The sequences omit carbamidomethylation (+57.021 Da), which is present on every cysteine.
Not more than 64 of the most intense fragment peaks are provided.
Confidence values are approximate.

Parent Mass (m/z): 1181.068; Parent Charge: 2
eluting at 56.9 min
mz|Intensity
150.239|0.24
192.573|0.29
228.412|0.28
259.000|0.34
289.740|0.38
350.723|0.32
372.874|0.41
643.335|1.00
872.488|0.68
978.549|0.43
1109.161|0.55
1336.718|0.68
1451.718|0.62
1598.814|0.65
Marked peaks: 872.488 y7, 1336.718 y11, 1598.814 y13
Likeliest peptide: EYDGLNAFDTTVYTKPEIER (fairly confident)
Modified residues: none
Molecular formula: C105H157N25O37
Theoretical neutral mass: 2360.1172 Da
Intensity explained: 29%
Protein match: 3-isopropylmalate dehydrogenase (MMYC01_207735, A0A175VWJ3)
Organism: Madurella mycetomatis

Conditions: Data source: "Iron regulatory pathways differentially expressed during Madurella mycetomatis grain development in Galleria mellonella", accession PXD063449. Sample organism: Madurella mycetomatis. Sample conditions: strain: MM55; material: mycelia; treatment: iron limitation; time: 7 days; medium: iron-deplete yeast nitrogen base with glucose and glutamine, pH 6.5; extract: SDS lysate, FASP tryptic digest. Peptides were generated by digestion with trypsin. Instrument used: Q Exactive. Fragmentation used: HCD.